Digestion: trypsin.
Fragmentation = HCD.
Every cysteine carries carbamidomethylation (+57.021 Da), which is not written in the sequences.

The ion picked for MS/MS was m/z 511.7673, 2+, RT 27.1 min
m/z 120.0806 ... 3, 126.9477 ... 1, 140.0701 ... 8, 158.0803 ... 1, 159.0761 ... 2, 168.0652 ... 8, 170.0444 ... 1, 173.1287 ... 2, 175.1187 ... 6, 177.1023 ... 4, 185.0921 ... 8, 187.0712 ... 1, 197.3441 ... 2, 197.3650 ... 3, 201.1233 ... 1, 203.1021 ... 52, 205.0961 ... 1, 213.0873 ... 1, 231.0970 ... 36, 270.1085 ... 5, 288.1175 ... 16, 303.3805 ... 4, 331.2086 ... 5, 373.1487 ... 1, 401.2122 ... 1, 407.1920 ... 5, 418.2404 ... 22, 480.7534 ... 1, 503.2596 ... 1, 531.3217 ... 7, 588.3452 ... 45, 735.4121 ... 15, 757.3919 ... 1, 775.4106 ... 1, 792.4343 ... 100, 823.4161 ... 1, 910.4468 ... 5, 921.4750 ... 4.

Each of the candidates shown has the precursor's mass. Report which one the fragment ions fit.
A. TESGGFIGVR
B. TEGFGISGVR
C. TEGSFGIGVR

It is B, TEGFGISGVR.

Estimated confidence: 99%
Peak identities: Imm-F (120.0806) | int EG-CO (159.0761) | int IS-CO (173.1287) | y1 (175.1187) | int GF-CO (177.1023) | int EG (187.0712) | int IS (201.1233) | a2 (203.1021) | int GF (205.0961) | b2-H2O (213.0873) | b2 (231.0970) | b3-H2O (270.1085) | b3 (288.1175) | y3 (331.2086) | y4-NH3 (401.2122) | y4 (418.2404) | y5 (531.3217) | y6 (588.3452) | y7 (735.4121) | y8-NH3 (775.4106) | y8 (792.4343) | y9 (921.4750)